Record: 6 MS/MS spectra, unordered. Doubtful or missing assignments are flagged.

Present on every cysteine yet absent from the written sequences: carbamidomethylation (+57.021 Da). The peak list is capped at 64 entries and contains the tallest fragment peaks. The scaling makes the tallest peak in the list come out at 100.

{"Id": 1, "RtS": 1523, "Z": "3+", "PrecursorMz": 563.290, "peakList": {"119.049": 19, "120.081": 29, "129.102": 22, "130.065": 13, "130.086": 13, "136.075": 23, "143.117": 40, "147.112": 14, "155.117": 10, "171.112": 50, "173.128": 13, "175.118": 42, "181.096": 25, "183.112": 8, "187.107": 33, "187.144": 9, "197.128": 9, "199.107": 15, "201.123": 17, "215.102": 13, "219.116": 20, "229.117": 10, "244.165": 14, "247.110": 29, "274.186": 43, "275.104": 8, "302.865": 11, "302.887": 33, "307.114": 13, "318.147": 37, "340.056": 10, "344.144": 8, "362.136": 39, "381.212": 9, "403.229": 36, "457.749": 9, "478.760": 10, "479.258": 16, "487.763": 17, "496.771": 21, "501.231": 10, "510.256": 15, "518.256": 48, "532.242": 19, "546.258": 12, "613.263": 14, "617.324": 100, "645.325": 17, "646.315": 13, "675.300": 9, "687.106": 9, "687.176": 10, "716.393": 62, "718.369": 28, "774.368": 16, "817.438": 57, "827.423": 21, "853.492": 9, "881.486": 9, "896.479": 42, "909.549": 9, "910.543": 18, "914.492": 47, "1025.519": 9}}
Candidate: AVM[+15.9949]VDLEPTVVDEVR [confident, 99%]
Calculated mass: 1686.8498 Da
Intensity explained: 65%
Backbone bonds with an ion: 12 of 14
Observed mass: 1686.848 Da
Assigned peaks:
175.118	y1
274.186	y2
403.229	y3
518.256	y4
617.324	y5
716.393	y6
817.438	y7
914.492	y8
457.749	y8²⁺
171.112	b2
318.147	b3
532.242	b5
645.325	b6
774.368	b7
501.231	y4-NH3
896.479	y8-H2O
1025.519	y9-H2O
143.117	a2
173.128	internal TV-CO
181.096	internal PT-H2O
183.112	internal TV-H2O
187.107	internal VD-CO
199.107	internal PT
201.123	internal TV
215.102	internal VD
219.116	internal VM[+15.9949]-CO
229.117	internal DL
247.110	internal VM[+15.9949]
344.144	internal VDE
362.136	internal M[+15.9949]VD

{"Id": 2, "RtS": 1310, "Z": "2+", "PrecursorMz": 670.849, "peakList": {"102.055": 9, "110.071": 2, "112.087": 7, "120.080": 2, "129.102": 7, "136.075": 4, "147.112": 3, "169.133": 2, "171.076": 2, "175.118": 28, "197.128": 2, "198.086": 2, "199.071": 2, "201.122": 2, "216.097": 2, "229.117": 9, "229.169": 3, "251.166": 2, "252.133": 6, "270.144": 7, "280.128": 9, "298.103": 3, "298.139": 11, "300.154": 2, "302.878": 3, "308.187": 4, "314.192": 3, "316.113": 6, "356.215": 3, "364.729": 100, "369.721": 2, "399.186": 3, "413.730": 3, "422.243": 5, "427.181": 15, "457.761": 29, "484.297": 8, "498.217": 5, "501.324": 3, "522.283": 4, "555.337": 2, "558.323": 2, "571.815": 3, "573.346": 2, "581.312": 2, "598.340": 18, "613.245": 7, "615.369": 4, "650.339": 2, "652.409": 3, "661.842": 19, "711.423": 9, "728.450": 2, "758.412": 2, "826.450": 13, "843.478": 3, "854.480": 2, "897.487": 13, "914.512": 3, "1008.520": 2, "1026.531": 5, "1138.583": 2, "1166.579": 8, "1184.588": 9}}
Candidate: [-17.0265]-QSVEADINGLRR [confident, 99%]
Calculated mass: 1339.6844 Da
Intensity explained: 84%
Backbone bonds with an ion: 8 of 11
Observed mass: 1339.683 Da
Assigned peaks:
175.118	y1
501.324	y4
615.369	y5
728.450	y6
364.729	y6²⁺
843.478	y7
422.243	y7²⁺
914.512	y8
457.761	y8²⁺
522.283	y9²⁺
571.815	y10²⁺
199.071	b2
298.139	b3
427.181	b4
498.217	b5
613.245	b6
1166.579	b11
314.192	y2-NH3
484.297	y4-NH3
598.340	y5-NH3
711.423	y6-NH3
356.215	y6-NH3²⁺
826.450	y7-NH3
413.730	y7-NH3²⁺
897.487	y8-NH3
1026.531	y9-NH3
280.128	b3-H2O
171.076	a2
270.144	a3
399.186	a4
1138.583	a11
661.842	prec-H2O²⁺
201.122	internal VE-CO
229.117	internal VE
298.103	internal EAD-H2O
300.154	internal VEA
316.113	internal EAD
102.055	imm. E
112.087	imm. R-NH3

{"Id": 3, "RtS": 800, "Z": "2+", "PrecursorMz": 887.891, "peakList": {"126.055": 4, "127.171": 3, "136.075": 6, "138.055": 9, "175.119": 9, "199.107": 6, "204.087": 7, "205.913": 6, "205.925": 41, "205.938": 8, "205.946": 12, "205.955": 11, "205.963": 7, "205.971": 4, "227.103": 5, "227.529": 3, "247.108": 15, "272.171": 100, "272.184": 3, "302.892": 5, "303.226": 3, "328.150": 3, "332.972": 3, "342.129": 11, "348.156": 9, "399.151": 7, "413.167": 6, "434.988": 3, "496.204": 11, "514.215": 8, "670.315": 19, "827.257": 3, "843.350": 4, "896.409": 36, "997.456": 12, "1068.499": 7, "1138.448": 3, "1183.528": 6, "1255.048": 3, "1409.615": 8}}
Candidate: YTTPEDATPEPGEDPR [confident, 98%]
Calculated mass: 1773.7693 Da
Intensity explained: 66%
Backbone bonds with an ion: 8 of 15
Observed mass: 1773.767 Da
Assigned peaks:
175.119	y1
272.171	y2
670.315	y6
896.409	y8
997.456	y9
1068.499	y10
1183.528	y11
1409.615	y13
247.108	b2-H2O
348.156	b3-H2O
199.107	internal TP
227.103	internal PE
328.150	internal TPE
342.129	internal PED
399.151	internal PGED
413.167	internal PEDA
496.204	internal PGEDP
514.215	internal PEDAT
136.075	imm. Y

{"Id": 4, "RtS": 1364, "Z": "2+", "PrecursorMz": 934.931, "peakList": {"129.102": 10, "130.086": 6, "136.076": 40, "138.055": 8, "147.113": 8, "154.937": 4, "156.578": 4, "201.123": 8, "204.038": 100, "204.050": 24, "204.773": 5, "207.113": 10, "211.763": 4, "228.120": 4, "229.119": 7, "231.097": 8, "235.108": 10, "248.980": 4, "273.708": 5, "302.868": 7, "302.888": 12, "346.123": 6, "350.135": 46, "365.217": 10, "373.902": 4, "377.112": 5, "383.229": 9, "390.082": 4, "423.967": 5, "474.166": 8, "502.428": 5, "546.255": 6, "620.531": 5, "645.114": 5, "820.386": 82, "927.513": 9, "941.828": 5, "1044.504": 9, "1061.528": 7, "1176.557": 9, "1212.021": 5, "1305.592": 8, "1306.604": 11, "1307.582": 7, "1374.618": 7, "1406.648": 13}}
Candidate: YADLTEDQLPSCESLK [confident, 99%]
Calculated mass: 1867.8510 Da
Intensity explained: 55%
Backbone bonds with an ion: 8 of 15
Observed mass: 1867.847 Da
Assigned peaks:
147.113	y1
820.386	y7
1061.528	y9
1176.557	y10
1305.592	y11
1406.648	y12
235.108	b2
350.135	b3
129.102	y1-H2O
130.086	y1-NH3
1044.504	y9-NH3
546.255	b5-H2O
207.113	a2
201.123	internal SL
229.119	internal DL
231.097	internal TE
346.123	internal TED
377.112	internal SCE
474.166	internal PSCE
136.076	imm. Y
1306.604	y11 iso1

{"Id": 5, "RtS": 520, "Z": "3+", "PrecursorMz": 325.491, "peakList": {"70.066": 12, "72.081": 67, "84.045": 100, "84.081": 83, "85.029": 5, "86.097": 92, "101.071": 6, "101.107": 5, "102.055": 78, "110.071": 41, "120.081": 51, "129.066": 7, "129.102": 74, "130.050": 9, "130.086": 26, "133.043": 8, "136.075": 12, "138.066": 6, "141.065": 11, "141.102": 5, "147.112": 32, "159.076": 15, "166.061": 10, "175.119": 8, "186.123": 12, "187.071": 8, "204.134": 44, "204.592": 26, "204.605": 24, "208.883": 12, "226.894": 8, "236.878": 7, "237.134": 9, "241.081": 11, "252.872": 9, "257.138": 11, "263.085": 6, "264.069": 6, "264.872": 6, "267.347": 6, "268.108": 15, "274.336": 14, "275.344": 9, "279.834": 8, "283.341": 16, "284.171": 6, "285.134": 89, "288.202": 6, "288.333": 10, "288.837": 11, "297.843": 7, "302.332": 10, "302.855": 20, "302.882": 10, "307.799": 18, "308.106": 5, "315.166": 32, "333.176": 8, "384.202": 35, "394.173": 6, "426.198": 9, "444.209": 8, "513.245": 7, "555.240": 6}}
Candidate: FHVEEEGK [fairly confident, 95%]
Calculated mass: 973.4505 Da
Intensity explained: 60%
Backbone bonds with an ion: 6 of 7
Observed mass: 973.451 Da
Assigned peaks:
147.112	y1
204.134	y2
333.176	y3
285.134	b2
384.202	b3
513.245	b4
129.102	y1-H2O
130.086	y1-NH3
186.123	y2-H2O
315.166	y3-H2O
444.209	y4-H2O
257.138	a2
72.081	imm. V
84.045	imm. E-H2O
84.081	imm. K-NH3
101.107	imm. K
102.055	imm. E
110.071	imm. H
120.081	imm. F

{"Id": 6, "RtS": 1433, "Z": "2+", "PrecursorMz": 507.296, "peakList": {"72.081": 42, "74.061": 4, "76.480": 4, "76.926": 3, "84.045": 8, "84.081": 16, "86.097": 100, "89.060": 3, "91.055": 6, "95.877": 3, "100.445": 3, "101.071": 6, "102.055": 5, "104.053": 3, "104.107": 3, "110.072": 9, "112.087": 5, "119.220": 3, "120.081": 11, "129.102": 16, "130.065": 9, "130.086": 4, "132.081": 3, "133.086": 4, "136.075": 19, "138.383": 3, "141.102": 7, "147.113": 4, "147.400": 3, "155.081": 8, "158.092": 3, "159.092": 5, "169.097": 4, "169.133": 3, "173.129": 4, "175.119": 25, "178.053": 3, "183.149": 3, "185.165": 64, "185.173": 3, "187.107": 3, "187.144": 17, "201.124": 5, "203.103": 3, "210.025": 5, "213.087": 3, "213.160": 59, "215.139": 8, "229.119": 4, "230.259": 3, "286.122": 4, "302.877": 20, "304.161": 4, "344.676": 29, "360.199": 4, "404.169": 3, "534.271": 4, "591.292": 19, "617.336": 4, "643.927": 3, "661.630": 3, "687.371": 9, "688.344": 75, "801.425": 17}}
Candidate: LVLPGMVER [tentative, 45%]; IVLPGMVER [tentative, 45%]
The I/L forms fit the peaks equally well.
Observed mass: 1012.577 Da
Assigned peaks (best match):
175.119	y1
304.161	y2
534.271	y4
591.292	y5
688.344	y6
344.676	y6²⁺
801.425	y7
213.160	b2
158.092	y1-NH3
185.165	a2
155.081	internal PG
201.124	internal VE-CO
229.119	internal VE
286.122	internal PGM
72.081	imm. V
84.045	imm. E-H2O
86.097	imm. L/I
102.055	imm. E
104.053	imm. M
112.087	imm. R-NH3

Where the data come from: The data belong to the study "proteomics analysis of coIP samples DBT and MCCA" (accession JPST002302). Derived from Mus musculus. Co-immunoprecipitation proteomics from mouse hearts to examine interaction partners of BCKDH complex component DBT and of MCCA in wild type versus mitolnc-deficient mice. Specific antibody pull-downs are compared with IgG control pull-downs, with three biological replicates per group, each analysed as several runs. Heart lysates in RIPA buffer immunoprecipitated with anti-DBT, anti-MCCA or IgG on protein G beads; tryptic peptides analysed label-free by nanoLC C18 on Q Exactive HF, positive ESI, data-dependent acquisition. Digestion: trypsin. MS2 fragmentation method: HCD.